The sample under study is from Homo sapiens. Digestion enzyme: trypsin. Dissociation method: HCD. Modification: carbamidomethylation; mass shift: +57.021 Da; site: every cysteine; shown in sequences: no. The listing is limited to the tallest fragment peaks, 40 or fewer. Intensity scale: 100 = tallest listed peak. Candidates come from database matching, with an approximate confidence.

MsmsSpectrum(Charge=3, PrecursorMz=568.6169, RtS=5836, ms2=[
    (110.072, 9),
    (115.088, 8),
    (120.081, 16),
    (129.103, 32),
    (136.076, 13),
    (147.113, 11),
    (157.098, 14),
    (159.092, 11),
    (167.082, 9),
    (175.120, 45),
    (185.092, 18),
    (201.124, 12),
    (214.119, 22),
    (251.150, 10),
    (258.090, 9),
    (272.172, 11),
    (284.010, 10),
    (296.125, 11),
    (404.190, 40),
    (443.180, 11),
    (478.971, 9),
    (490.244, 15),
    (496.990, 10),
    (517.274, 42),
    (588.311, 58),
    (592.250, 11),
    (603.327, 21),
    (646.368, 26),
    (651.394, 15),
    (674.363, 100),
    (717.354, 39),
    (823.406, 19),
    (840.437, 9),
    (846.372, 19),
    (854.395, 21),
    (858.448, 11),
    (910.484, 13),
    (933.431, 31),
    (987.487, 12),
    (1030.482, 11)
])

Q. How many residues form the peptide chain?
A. 15 amino acid residues.

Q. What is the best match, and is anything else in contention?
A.
1. AFRDIAPSEEAINDR (confidence 0.99)

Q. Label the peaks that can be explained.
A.
y1: 175.120
y3: 404.190
y4: 517.274
y5: 588.311
y6: 717.354
y8: 933.431
y9: 1030.482
b4: 490.244
b5: 603.327
b6: 674.363
b8: 858.448
b9: 987.487
b8-H2O: 840.437
a6: 646.368
internal-PS-CO: 157.098
internal-PS-H2O: 167.082
internal-PS: 185.092
internal-PSEE: 443.180
imm(F): 120.081